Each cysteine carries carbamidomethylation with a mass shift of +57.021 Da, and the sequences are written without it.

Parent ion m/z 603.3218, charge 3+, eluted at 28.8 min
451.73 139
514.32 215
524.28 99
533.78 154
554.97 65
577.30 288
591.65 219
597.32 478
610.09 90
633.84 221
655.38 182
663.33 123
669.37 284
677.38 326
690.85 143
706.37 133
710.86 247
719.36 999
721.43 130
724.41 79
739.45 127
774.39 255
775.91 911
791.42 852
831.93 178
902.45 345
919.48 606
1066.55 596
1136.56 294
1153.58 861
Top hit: EKIGNLSFQNYRPNK (99%)
Modified residues: none
Molecular formula: C80H126N24O24
Calculated monoisotopic mass: 1806.9377 Da
Error: +3.3 ppm
Share of listed intensity explained: 83%
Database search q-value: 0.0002
Neutral mass: 1806.944 Da
Explained peaks:
451.73 139 y7-NH3++
514.32 215 y4
524.28 99 b5-H2O
533.78 154 y8++
554.97 65 ?
577.30 288 y9++
591.65 219 ?
597.32 478 precursor-H2O+++
610.09 90 ?
633.84 221 y10++
655.38 182 b6
663.33 123 ?
669.37 284 ?
677.38 326 y5
690.85 143 y11++
706.37 133 ?
710.86 247 y12-NH3++
719.36 999 y12++
721.43 130 ?
724.41 79 b7-H2O
739.45 127 ?
774.39 255 ?
775.91 911 y13++
791.42 852 y6
831.93 178 ?
902.45 345 y7-NH3
919.48 606 y7
1066.55 596 y8
1136.56 294 y9-NH3
1153.58 861 y9

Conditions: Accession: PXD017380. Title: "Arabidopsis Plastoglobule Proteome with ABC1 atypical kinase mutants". The analysed material came from Arabidopsis thaliana. The sample: strain: Col-0; time: 2.5 weeks growth; medium: soil, 16 hour photoperiod. Proteolysis: trypsin. The instrument was Q Exactive.